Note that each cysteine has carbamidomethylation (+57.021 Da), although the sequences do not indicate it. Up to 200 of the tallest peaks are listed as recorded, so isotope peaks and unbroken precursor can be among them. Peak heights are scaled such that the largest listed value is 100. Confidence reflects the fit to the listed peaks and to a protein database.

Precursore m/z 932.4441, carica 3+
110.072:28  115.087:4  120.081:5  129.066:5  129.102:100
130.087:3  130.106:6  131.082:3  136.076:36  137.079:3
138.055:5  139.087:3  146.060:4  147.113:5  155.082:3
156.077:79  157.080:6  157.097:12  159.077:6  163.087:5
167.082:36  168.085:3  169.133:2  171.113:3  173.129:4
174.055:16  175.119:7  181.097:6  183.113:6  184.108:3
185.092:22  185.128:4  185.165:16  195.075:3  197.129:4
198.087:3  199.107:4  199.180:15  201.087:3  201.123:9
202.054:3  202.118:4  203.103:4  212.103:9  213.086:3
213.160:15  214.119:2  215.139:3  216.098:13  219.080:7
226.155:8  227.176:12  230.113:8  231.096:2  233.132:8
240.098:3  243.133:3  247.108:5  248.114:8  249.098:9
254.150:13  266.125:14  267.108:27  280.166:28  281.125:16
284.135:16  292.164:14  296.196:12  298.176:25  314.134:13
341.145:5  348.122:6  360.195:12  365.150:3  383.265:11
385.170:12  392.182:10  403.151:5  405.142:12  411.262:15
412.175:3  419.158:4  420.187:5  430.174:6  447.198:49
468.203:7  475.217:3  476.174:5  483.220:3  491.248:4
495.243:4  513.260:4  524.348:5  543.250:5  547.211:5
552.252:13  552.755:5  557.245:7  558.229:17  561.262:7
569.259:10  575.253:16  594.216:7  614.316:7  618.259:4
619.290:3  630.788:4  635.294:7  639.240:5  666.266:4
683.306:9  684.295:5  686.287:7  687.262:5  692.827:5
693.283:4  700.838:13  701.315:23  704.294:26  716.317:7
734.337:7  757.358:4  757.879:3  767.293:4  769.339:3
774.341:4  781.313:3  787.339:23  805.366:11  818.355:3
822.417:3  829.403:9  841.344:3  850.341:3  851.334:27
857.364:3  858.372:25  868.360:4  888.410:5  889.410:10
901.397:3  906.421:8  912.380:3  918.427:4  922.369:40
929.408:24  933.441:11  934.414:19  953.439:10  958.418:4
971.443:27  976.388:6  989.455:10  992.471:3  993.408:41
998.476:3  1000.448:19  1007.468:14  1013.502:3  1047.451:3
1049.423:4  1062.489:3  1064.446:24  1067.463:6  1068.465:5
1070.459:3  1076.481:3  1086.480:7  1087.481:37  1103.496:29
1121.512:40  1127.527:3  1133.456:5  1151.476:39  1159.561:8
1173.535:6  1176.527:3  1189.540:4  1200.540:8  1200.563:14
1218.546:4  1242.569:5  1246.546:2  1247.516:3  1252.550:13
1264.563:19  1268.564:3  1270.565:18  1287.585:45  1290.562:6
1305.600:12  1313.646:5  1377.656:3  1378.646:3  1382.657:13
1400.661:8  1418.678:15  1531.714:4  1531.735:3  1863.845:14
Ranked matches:
* EYKPTDATTNPSLILSAAAM[+15.9949]EQYQH (confidence 99%)
Modifications: oxidation on M20
Theoretical neutral mass: 2794.3120 Da
Explained intensity: 62%
Backbone bonds with an ion: 18 of 24
Precursor neutral mass: 2794.310 Da
Cleavage: one end was not made by the enzyme
Annotated peaks:
156.077 → y1
284.135 → y2
447.198 → y3
575.253 → y4
704.294 → y5
851.334 → y6
922.369 → y7
993.408 → y8
1064.446 → y9
1151.476 → y10
1264.563 → y11
1377.656 → y12
734.337 → b6
805.366 → b7
906.421 → b8
1007.468 → b9
1121.512 → b10
561.262 → b10^2+
1305.600 → b12
1418.678 → b13
266.125 → y2-18
267.108 → y2-17
430.174 → y3-17
557.245 → y4-18
558.229 → y4-17
686.287 → y5-18
787.339 → y6-64
858.372 → y7-64
929.408 → y8-64
976.388 → y8-17
1000.448 → y9-64
1087.481 → y10-64
1133.456 → y10-18
1246.546 → y11-18
1313.646 → y12-64
829.403 → y15-17^2+
716.317 → b6-18
888.410 → b8-18
989.455 → b9-18
1103.496 → b10-18
552.252 → b10-18^2+
1200.563 → b11-18
1287.585 → b12-18
1400.661 → b13-18
700.838 → b13-18^2+
757.879 → b14-17^2+
131.082 → internal SA-28
157.097 → internal PS-28
159.077 → internal SA
167.082 → internal PS-18
171.113 → internal PT-28
173.129 → internal SL-28
181.097 → internal PT-18
183.113 → internal SL-18
184.108 → internal NP-28
185.092 → internal PS
198.087 → internal TN-18
199.107 → internal PT
199.180 → internal LI-28
201.123 → internal SL
203.103 → internal TT
212.103 → internal NP
214.119 → internal AAA
216.098 → internal TN
219.080 → internal AM[+15.9949]
226.155 → internal KP
227.176 → internal LI
230.113 → internal SAA
280.166 → internal PSL-18
292.164 → internal YK
298.176 → internal PSL
314.134 → internal PTD
348.122 → internal AM[+15.9949]E
385.170 → internal PTDA
405.142 → internal M[+15.9949]EQ
411.262 → internal PSLI
419.158 → internal AAM[+15.9949]E
420.187 → internal QYQ
110.072 → H immonium
136.076 → Y immonium
137.079 → Y immonium isotope
157.080 → y1 isotope
168.085 → internal PS-18 isotope
552.755 → b10-18^2+ isotope

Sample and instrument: Organisms in this study: Spodoptera frugiperda and Trichoplusia ni. Sample conditions: strain: Sf21; material: cells; extract: tryptic peptides, high pH reversed-phase prefractionated; method: MaxQuant Andromeda peak list, HCD FTMS. The proteins underwent trypsin digestion. Peaks come from MaxQuant's processed lists, in which most multiply charged fragments are given as 1+.